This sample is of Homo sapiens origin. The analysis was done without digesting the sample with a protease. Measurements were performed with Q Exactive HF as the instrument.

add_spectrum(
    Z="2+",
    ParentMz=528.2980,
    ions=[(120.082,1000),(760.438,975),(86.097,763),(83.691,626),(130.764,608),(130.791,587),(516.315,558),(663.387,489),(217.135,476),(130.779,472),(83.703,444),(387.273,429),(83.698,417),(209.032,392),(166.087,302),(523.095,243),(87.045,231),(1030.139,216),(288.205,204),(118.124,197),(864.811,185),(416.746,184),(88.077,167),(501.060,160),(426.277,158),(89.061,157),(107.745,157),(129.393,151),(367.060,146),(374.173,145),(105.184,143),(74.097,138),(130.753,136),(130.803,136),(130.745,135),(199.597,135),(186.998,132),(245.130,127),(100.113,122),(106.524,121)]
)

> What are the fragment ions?
288.21 → y2
387.27 → y3
516.32 → y4
663.39 → y5
760.44 → y6
374.17 → internal PFE
86.10 → Imm-L/I
120.08 → Imm-F

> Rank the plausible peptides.
[Gln->pyro-Glu]-QLAPFEVRL
How sure: 99%

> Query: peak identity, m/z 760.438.
The ion observed at m/z 760.438 is y6. It represents the last 6 residues (PFEVRL), charge 1+.

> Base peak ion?
m/z 120.082 is labelled Imm-F, which refers to the immonium ion of phenylalanine.

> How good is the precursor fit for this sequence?
The computed m/z is 528.2978; the error is therefore +0.3 ppm.

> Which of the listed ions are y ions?
y2, y3, y4, y5 and y6.